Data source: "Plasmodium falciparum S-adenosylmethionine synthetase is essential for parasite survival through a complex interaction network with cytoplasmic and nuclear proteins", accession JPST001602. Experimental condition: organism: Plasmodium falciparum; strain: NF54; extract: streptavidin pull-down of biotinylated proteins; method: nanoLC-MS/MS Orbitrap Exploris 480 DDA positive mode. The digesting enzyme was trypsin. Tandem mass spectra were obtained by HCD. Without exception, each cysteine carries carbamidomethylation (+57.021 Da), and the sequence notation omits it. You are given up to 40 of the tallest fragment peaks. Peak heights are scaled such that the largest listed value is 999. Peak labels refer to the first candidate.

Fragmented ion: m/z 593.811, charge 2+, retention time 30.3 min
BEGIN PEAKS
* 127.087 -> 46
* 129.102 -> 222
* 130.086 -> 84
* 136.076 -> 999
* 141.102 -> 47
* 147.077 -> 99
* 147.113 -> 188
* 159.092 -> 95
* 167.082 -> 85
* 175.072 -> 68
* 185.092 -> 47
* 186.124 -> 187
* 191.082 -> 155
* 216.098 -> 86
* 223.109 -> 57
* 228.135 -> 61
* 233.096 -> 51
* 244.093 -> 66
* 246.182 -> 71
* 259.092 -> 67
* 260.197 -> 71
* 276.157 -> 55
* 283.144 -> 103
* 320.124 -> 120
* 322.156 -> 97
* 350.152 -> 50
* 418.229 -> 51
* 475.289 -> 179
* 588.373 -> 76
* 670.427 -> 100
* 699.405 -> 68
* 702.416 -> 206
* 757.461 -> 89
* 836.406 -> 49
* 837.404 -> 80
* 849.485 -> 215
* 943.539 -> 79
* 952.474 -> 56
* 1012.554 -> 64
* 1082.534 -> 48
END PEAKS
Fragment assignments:
147.11  y1 +K
260.20  y2 +L
475.29  y4 +SQ
588.37  y5 +I
702.42  y6 +N
849.49  y7 +F
1012.55  y8 +Y
175.07  b2 +SS
129.10  y1-H2O
130.09  y1-NH3
320.12  b3-H2O
147.08  a2
216.10  internal SQ
228.14  internal NI
136.08  imm. Y
Interpretation: SSYFNISQLK
Estimated probability: 0.99
Alternatives: none
PTMs: none
Share of listed intensity explained: 59%
Backbone bonds with an ion: 7 of 9
Observed mass: 1185.607 Da
Order not shown by the fragments: S7-Q8